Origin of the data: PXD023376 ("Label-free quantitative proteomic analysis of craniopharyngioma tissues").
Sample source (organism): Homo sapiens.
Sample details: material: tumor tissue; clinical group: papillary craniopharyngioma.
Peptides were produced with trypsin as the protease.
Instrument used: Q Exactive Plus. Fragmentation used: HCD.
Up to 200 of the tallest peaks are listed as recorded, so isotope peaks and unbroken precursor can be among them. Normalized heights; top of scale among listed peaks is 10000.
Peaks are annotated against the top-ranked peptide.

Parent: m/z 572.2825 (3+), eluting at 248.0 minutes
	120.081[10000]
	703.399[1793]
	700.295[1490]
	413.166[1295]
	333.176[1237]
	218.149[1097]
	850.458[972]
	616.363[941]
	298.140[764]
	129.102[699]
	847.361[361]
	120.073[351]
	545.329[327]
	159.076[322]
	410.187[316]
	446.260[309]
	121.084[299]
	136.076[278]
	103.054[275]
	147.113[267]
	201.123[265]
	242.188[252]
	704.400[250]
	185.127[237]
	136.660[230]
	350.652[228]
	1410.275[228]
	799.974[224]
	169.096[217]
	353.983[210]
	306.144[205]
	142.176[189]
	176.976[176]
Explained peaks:
- F immonium, 120.081
- F immonium 13C, 121.084
- y1-H2O, 129.102
- y1, 147.113
- int(GT), 159.076
- b2, 169.096
- y2-NH3, 201.123
- y2, 218.149
- b3, 298.140
- int(FGT), 306.144
- y3, 333.176
- b4, 413.166
- y4, 446.260
- y5, 545.329
- y6, 616.363
- b7-H2O, 700.295
- y7, 703.399
- y7 13C, 704.400
- b8-H2O, 847.361
- y8, 850.458
Putative peptide: PAEDFGTFFSAVIDAK (almost certain, 99%)
Modifications: none; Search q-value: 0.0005; Species: Homo sapiens; Peptide ends: one end was not made by the enzyme; Order not shown by the fragments: P1-A2, F5-F8